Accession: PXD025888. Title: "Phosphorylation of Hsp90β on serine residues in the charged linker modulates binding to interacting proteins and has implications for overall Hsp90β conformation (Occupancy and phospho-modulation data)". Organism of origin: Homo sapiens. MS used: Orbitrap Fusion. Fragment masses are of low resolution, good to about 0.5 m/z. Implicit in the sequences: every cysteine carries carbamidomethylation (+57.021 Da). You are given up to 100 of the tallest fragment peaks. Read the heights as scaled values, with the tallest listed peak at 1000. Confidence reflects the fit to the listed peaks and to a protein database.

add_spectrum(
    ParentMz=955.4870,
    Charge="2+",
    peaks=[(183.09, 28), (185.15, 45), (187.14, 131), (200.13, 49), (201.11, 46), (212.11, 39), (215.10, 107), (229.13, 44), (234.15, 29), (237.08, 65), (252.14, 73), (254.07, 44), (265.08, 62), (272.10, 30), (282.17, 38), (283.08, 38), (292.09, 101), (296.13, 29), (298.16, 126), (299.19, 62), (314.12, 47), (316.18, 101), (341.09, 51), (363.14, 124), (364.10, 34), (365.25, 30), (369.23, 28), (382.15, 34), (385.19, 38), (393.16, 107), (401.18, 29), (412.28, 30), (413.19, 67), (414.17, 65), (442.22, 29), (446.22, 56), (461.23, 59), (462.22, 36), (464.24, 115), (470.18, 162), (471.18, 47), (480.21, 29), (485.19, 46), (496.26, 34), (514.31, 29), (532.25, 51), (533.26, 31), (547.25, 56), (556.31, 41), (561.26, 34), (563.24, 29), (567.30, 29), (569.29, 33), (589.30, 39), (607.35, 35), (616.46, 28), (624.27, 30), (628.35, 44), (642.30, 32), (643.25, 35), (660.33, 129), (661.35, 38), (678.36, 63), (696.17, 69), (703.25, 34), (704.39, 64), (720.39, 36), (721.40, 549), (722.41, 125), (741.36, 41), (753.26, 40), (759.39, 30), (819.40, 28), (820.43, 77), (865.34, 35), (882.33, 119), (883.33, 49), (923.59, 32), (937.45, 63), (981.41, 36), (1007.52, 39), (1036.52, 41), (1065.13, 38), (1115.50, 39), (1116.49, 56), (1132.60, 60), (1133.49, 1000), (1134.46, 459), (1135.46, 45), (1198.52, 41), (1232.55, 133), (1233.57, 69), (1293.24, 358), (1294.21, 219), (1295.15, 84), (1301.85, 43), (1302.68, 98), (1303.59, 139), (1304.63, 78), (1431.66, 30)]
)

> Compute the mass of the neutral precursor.
1908.959 Da; that is (m/z − 1.00728) times 2.

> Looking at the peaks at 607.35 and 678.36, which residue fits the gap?
The distance between the peaks is 71.01, which fits the residue mass of alanine (A), 71.04.

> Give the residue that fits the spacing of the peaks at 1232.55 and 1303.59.
For a gap of 71.04, the match is alanine (A), with residue mass 71.04.

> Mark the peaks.
252.14 = y2, 624.27 = y5, 721.40 = y6, 820.43 = y7, 1036.52 = y9, 1133.49 = y10, 1232.55 = y11, 1303.59 = y12, 1431.66 = y13, 215.10 = b2, 316.18 = b3, 607.35 = b5, 678.36 = b6, 234.15 = y2-H2O, 363.14 = y3-H2O, 704.39 = y6-NH3, 1115.50 = y10-H2O, 1116.49 = y10-NH3, 298.16 = b3-H2O, 461.23 = b4-H2O, 589.30 = b5-H2O, 660.33 = b6-H2O, 759.39 = b7-H2O, 187.14 = a2, 722.41 = y6 13C, 1134.46 = y10 13C, 1233.57 = y11 13C, 1304.63 = y12 13C

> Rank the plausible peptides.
{"TITYQAVPSEVPNEEPK[+8.0142]": "confident"}

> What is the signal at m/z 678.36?
The annotation at m/z 678.36 is b6, which stands for the first 6 residues (TITYQA), charge 1+.

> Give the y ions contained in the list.
y2, y5, y6, y7, y9, y10, y11, y12 and y13.